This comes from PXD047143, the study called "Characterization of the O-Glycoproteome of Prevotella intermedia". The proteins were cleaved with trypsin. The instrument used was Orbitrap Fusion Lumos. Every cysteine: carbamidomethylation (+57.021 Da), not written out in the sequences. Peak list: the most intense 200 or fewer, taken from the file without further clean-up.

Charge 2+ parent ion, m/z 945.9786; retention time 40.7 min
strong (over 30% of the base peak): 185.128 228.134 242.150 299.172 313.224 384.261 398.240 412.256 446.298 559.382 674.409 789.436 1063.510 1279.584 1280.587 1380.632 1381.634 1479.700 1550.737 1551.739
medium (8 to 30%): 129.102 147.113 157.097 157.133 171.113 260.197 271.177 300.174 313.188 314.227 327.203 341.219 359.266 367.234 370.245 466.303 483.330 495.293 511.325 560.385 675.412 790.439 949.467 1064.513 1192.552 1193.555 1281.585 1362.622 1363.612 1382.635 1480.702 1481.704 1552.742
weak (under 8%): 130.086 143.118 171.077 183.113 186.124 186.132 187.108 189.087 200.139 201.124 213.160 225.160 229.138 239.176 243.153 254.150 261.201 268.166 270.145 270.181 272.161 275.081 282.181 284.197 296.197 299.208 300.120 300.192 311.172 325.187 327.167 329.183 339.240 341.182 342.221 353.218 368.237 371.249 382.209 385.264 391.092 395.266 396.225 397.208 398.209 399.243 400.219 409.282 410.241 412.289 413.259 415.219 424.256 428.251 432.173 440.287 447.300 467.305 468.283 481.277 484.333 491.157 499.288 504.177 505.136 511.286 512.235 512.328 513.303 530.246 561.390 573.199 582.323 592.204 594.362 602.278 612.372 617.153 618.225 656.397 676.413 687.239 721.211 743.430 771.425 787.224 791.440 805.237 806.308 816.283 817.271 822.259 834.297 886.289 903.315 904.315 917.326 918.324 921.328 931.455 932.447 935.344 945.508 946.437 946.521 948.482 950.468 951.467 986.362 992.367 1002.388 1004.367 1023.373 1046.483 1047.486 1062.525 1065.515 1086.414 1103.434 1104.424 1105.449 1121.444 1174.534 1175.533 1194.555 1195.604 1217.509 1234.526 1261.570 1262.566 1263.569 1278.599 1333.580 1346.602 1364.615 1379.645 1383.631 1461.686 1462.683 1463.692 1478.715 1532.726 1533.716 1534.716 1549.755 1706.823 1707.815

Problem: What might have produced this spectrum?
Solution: IAGVAVTSENCN(+0.98)DLSVIK - 99%

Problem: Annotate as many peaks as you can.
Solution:
| m/z | ion |
|---|---|
| 147.113 | y1 |
| 260.197 | y2 |
| 359.266 | y3 |
| 446.298 | y4 |
| 559.382 | y5 |
| 674.409 | y6 |
| 789.436 | y7 |
| 949.467 | y8 |
| 1063.510 | y9 |
| 1192.552 | y10 |
| 1279.584 | y11 |
| 1380.632 | y12 |
| 1479.700 | y13 |
| 1550.737 | y14 |
| 1706.823 | y16 |
| 185.128 | b2 |
| 242.150 | b3 |
| 341.219 | b4 |
| 412.256 | b5 |
| 511.325 | b6 |
| 612.372 | b7 |
| 129.102 | y1-18 |
| 130.086 | y1-17 |
| 656.397 | y6-18 |
| 771.425 | y7-18 |
| 931.455 | y8-18 |
| 932.447 | y8-17 |
| 1046.483 | y9-17 |
| 1174.534 | y10-18 |
| 1261.570 | y11-18 |
| 1362.622 | y12-18 |
| 1461.686 | y13-18 |
| 1462.683 | y13-17 |
| 1532.726 | y14-18 |
| 1533.716 | y14-17 |
| 594.362 | b7-18 |
| 157.133 | a2 |
| 313.224 | a4 |
| 384.261 | a5 |
| 483.330 | a6 |
| 143.118 | internal-VA-28 |
| 157.097 | internal-GV |
| 171.077 | internal-TS-18 |
| 171.113 | internal-VA |
| 183.113 | internal-VT-18 |
| 187.108 | internal-SV |
| 189.087 | internal-TS |
| 201.124 | internal-VT |
| 213.160 | internal-VI |
| 228.134 | internal-AGV |
| 254.150 | internal-AVT-18 |
| 270.181 | internal-VAV |
| 272.161 | internal-AVT |
| 275.081 | internal-NC |
| 282.181 | internal-LSV-18 |
| 299.172 | internal-AGVA |
| 300.192 | internal-LSV |
| 327.203 | internal-GVAV |
| 391.092 | internal-CN(+0.98)D |
| 415.219 | internal-DLSV |
| 432.173 | internal-TSEN |
| 491.157 | internal-SENC |
| 504.177 | internal-CN(+0.98)DL |
| 505.136 | internal-NCN(+0.98)D |
| 186.132 | b2+i |
| 229.138 | internal-AGV+i |
| 243.153 | b3+i |
| 261.201 | y2+i |
| 300.174 | internal-AGVA+i |
| 314.227 | a4+i |
| 342.221 | b4+i |
| 385.264 | a5+i |
| 413.259 | b5+i |
| 447.300 | y4+i |
| 484.333 | a6+i |
| 512.328 | b6+i |
| 560.385 | y5+i |
| 561.390 | y5+2i |
| 675.412 | y6+i |
| 676.413 | y6+2i |
| 790.439 | y7+i |
| 791.440 | y7+2i |
| 950.468 | y8+i |
| 951.467 | y8+2i |
| 1047.486 | y9-17+i |
| 1064.513 | y9+i |
| 1065.515 | y9+2i |
| 1175.533 | y10-18+i |
| 1193.555 | y10+i |
| 1194.555 | y10+2i |
| 1262.566 | y11-18+i |
| 1263.569 | y11-18+2i |
| 1280.587 | y11+i |
| 1281.585 | y11+2i |
| 1381.634 | y12+i |
| 1382.635 | y12+2i |
| 1383.631 | y12+3i |
| 1463.692 | y13-17+i |
| 1480.702 | y13+i |
| 1481.704 | y13+2i |
| 1534.716 | y14-17+i |
| 1551.739 | y14+i |
| 1552.742 | y14+2i |
| 1707.815 | y16+i |

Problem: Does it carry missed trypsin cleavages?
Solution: The peptide contains none.

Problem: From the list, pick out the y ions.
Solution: y1, y2, y3, y4, y5, y6, y7, y8, y9, y10, y11, y12, y13, y14 and y16.